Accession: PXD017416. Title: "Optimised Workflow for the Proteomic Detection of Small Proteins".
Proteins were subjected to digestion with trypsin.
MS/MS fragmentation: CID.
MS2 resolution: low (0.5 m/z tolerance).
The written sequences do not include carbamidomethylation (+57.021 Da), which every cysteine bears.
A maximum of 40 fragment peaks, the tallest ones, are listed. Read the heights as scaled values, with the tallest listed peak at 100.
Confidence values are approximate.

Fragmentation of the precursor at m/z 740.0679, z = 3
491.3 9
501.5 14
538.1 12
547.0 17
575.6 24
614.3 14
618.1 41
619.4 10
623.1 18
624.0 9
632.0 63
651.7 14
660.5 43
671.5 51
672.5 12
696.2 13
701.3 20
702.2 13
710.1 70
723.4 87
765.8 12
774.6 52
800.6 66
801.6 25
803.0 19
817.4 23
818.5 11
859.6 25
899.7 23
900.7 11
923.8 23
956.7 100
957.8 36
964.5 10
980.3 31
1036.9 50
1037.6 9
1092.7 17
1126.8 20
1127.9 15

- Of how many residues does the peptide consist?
  It contains 20 residues.

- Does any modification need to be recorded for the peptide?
  The answer is no.

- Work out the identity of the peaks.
    501.5 y4
  671.5 y6
  800.6 y7
  899.7 y8
  956.7 y9
  1126.8 y11
  817.4 b7
  964.5 b8
  1092.7 b9
  547.0 b9 2+
  575.6 b10 2+
  632.0 b11 2+
  660.5 b12 2+
  710.1 b13 2+
  774.6 b14 2+
  803.0 b15 2+
  859.6 b16 2+
  980.3 b18 2+
  1036.9 b19 2+
  623.1 b11-H2O 2+
  923.8 b17 2+ or y17-H2O 2+
  672.5 y6 isotope
  801.6 y7 isotope
  818.5 b7 isotope
  900.7 y8 isotope
  957.8 y9 isotope
  1127.9 y11 isotope

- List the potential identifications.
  {"PRTSPYDFQGLGVEGLQILK": "high"}

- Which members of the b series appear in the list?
  b7, b8, b9, b10, b11, b12, b13, b14, b15, b16, b18 and b19.